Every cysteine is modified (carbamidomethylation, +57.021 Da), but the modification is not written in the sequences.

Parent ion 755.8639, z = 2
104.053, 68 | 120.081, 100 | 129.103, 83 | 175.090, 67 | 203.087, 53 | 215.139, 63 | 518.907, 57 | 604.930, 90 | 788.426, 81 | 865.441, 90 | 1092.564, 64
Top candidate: MASENLGEFLTGNK, 55% or something unlisted, 45%
Assigned peaks: imm. M 104.053, imm. F 120.081, y1-H2O 129.103, a2 175.090, b2 203.087, internal LT 215.139, y8 865.441, y10 1092.564

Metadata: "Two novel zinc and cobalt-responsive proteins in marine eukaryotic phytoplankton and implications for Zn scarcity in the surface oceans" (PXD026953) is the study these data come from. Experimental condition: organism: Thalassiosira pseudonana; strain: CCMP1335; material: whole cells; treatment: zinc added (no cobalt); time: log phase; medium: EDTA-buffered trace metal seawater medium. Protease used: trypsin. The instrument was Q Exactive.